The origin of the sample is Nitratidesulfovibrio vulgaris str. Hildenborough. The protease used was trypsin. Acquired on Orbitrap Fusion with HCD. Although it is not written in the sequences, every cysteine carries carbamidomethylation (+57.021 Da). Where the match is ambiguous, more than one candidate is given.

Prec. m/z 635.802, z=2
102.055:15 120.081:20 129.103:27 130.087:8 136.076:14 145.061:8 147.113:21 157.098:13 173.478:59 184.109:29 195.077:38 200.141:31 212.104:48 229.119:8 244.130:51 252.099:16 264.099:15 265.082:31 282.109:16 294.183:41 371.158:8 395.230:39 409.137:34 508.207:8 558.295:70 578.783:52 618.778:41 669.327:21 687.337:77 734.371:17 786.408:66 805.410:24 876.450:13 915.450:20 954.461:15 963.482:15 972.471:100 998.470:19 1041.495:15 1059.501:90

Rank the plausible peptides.
- NPSGEVEYTFK [very high]

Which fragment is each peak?
102.055 (Imm-E) | 120.081 (Imm-F) | 129.103 (y1-H2O) | 130.087 (y1-NH3) | 136.076 (Imm-Y) | 145.061 (int(SG)) | 147.113 (y1) | 184.109 (a2) | 195.077 (b2-NH3) | 212.104 (b2) | 229.119 (int(EV)) | 282.109 (b3-NH3) | 294.183 (y2) | 371.158 (int(PSGE)) | 395.230 (y3) | 558.295 (y4) | 578.783 (y10(2+)) | 669.327 (y5-H2O) | 687.337 (y5) | 786.408 (y6) | 915.450 (y7) | 954.461 (y8-H2O) | 972.471 (y8) | 1041.495 (y9-H2O) | 1059.501 (y9)

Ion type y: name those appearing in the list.
y1, y2, y3, y4, y5, y6, y7, y8, y9 and y10.